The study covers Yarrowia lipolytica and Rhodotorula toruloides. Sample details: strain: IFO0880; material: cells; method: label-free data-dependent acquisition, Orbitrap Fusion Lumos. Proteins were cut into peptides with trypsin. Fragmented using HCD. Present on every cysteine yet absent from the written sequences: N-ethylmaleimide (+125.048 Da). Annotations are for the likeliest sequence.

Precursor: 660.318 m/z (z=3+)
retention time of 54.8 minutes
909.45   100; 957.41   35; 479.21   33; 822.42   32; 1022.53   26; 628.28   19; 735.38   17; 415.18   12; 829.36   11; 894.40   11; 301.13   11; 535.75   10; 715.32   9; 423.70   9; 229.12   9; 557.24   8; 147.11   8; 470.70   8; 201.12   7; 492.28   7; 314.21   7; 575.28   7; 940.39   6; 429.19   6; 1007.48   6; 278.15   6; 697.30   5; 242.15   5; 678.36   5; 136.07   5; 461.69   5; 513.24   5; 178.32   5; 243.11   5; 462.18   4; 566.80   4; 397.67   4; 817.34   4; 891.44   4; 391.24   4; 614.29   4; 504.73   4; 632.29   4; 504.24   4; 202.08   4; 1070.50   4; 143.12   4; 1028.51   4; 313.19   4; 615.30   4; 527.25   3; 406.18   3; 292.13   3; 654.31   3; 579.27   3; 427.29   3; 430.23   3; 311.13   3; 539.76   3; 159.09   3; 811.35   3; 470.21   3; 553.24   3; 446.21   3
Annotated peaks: 136.07 (imm(Y)); 147.11 (y1); 159.09 (imm(W)); 201.12 (LS internal); 202.08 (SN internal); 242.15 (QL internal); 243.11 (NQ internal); 278.15 (y2); 301.13 (b2); 391.24 (y3); 406.18 (b7-H2O(2+)); 415.18 (b7(2+)); 429.19 (b3); 470.21 (b8-H2O(2+)); 470.70 (b8-NH3(2+)); 479.21 (b8(2+)); 492.28 (y4); 535.75 (b9(2+)); 557.24 (b4); 566.80 (y10-H2O(2+)); 579.27 (b10(2+)); 628.28 (b5); 654.31 (precursor-H2O(3+)); 678.36 (y5); 697.30 (b6-H2O); 715.32 (b6); 735.38 (y6); 811.35 (b7-H2O); 822.42 (y7); 829.36 (b7); 891.44 (y8-H2O); 909.45 (y8); 940.39 (b8-NH3); 957.41 (b8); 1022.53 (y9); 1070.50 (b9)
Match: YHQQASNQLSSGWTLMK [99%]
PTMs: none; Molecular formula: C86H131N25O27S; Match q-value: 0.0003; Measured neutral mass: 1977.932 Da; Stretches of unproven order: Y1-H2